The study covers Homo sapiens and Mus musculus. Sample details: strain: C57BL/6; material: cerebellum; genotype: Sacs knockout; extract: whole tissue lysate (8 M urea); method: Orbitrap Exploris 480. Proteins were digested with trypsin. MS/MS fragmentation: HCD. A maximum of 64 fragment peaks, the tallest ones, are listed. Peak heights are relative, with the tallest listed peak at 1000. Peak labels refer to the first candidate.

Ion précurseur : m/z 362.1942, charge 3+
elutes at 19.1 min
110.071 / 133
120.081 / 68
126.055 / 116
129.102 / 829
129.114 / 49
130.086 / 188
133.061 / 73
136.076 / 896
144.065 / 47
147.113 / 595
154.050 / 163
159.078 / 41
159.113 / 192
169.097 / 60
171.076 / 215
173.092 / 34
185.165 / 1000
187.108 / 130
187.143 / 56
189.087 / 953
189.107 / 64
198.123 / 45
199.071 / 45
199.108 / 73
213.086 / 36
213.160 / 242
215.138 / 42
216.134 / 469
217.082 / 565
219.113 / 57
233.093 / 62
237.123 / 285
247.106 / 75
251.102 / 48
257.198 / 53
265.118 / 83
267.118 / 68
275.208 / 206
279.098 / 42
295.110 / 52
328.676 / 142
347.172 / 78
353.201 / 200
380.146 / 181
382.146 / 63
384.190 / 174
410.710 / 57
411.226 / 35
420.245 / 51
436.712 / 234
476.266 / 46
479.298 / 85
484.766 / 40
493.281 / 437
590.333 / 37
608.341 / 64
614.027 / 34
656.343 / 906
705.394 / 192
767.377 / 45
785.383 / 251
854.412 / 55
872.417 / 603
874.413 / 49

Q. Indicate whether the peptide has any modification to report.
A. Modifications to report: none.

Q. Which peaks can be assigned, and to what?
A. y1 = 147.113, y2 = 275.208, y4 = 493.281, y5 = 656.343, y5^2 = 328.676, y6 = 785.383, y7 = 872.417, y7^2 = 436.712, b2 = 213.160, y1-H2O = 129.102, y1-NH3 = 130.086, y2-H2O = 257.198, y6-H2O = 767.377, y6-H2O^2 = 384.190, y7-H2O = 854.412, b4-H2O = 411.226, a2 = 185.165, internal VS-CO = 159.113, internal VS-H2O = 169.097, internal VS = 187.108, internal SE-CO = 189.087, internal SK-H2O = 198.123, internal SE-H2O = 199.071, internal SK = 216.134, internal SE = 217.082, internal YM-CO = 267.118, internal YM = 295.110, internal MSK = 347.172, immonium Y = 136.076

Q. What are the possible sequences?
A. LVSEYMSKK
ID confidence: very high
Probably co-isolated: TYDPEGFKK [z=3] - b2 = 265.118, b3 = 380.146, y4 = 479.298, y5 = 608.341, y6 = 705.394